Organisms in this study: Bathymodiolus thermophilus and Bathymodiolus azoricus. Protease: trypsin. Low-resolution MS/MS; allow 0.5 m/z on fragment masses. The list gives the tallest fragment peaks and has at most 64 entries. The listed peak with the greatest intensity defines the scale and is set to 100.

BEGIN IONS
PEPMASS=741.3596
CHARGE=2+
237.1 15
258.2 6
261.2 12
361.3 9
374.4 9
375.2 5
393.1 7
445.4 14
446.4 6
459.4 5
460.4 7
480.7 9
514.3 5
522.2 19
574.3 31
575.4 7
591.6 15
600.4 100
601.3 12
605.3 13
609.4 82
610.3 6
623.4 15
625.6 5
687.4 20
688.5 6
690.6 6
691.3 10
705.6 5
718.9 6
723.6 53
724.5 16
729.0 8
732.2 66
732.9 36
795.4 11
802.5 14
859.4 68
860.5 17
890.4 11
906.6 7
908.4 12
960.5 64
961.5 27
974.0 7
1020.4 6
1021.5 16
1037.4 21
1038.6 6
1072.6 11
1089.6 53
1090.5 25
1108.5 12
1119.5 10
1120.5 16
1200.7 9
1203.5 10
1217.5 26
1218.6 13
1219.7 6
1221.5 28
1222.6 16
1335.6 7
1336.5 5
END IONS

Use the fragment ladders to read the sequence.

The 2+ precursor at m/z 741.3596 corresponds to a neutral mass of 1480.705 Da.

The y ions, taken from the C-terminus, build up from water plus a proton (19.018):
y2 261.2: +242.2 = perhaps E + L/I, or K/Q + N (order unknown)
y3 374.4: +113.2 = L/I
y4 445.4: +71.0 = A
y5 574.3: +128.9 = E
y6 687.4: +113.1 = L/I
y7 802.5: +115.1 = D
y8 859.4: +56.9 = G
y9 960.5: +101.1 = T
y10 1089.6: +129.1 = E
y11 1217.5: +127.9 = K/Q
MH+ minus the last y ion: 264.2 = perhaps T + Y (order unknown)

b ladder (N-terminus first), start = proton (1.007):
b? 393.1: +392.1 = unidentified residues
b? 522.2: +129.1 = E
b? 623.4: +101.2 = T
b? 795.4: +172.0 = perhaps A + T, or D + G (order unknown)
b? 908.4: +113.0 = L/I
b? 1037.4: +129.0 = E
b? 1108.5: +71.1 = A
b? 1221.5: +113.0 = L/I
b? 1335.6: +114.1 = N
Gap between the last b ion and the whole peptide (MH+, less water): 128.1 = K/Q

Partial sequence: {264.2}(K/Q)ETGDLEALN(K/Q). L is written for L/I.

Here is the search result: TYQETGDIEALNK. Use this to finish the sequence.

264.2 Da is TY, whose residues add up to 264.111.
Its calculated mass is 1480.705 Da, and the precursor gives 1480.705.

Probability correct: 99%
Peaks accounted for: 237.1 a2, 261.2 y2, 374.4 y3, 393.1 b3, 445.4 y4, 480.7 y9²⁺, 522.2 b4, 574.3 y5, 575.4 y5 M+1, 600.4 y11-H2O²⁺, 605.3 b5-H2O, 609.4 y11²⁺, 623.4 b5, 687.4 y6, 688.5 y6 M+1, 732.2 precursor-H2O²⁺, 795.4 b7, 802.5 y7, 859.4 y8, 860.5 y8 M+1, 890.4 b8-H2O, 908.4 b8, 960.5 y9, 961.5 y9 M+1, 1020.4 b9-NH3, 1037.4 b9, 1072.6 y10-NH3, 1089.6 y10, 1108.5 b10, 1203.5 b11-H2O, 1217.5 y11, 1218.6 y11 M+1, 1221.5 b11, 1222.6 b11 M+1, 1335.6 b12, 1336.5 b12 M+1